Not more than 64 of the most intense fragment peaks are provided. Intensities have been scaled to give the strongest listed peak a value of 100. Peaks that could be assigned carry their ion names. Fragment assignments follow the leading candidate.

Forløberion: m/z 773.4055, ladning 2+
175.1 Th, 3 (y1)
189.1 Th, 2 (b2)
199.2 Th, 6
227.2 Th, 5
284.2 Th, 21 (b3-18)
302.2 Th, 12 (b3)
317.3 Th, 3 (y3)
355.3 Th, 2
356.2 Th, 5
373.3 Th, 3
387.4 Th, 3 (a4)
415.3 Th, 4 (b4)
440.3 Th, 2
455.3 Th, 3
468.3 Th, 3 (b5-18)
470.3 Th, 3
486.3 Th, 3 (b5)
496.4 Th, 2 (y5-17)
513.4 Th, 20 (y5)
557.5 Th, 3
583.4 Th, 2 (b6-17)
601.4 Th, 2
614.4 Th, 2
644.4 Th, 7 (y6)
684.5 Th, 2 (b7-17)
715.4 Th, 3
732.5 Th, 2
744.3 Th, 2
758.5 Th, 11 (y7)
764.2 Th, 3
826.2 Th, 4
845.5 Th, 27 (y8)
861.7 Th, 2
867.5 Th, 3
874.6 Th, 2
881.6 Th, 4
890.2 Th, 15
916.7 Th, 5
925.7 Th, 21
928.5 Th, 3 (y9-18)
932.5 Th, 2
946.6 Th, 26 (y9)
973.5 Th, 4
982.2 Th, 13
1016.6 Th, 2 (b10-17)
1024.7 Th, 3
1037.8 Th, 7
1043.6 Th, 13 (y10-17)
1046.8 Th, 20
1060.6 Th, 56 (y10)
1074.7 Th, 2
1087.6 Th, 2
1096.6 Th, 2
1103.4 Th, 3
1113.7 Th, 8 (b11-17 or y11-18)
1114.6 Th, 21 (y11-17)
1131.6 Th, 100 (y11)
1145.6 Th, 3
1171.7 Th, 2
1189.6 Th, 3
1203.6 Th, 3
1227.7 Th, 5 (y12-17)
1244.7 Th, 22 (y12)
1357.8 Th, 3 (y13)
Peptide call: TSLIANTSNMPVAAR (prob. 99%)
Molecular formula: C64H112N20O22S
Calculated monoisotopic mass: 1544.7981 Da
Mass error: -1.1 ppm
Explained intensity: 69%
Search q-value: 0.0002
Precursor neutral mass: 1544.796 Da

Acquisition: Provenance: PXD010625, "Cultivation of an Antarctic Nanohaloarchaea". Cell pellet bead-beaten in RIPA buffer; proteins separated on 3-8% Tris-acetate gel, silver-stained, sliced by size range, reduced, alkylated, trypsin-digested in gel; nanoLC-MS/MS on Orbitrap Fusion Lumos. Recorded for this sample: run type: fraction series; organism: Candidatus Nanohaloarchaeum antarcticus with Halorubrum lacusprofundi (enrichment co-culture); material: cells (whole cell protein extract); extract: SDS-PAGE gel slice, in-gel trypsin digest; fraction: gel slice 95-175 kDa. Peptides were generated by digestion with trypsin. Source instrument: Orbitrap Fusion Lumos. MS2 resolution: low (0.5 m/z tolerance).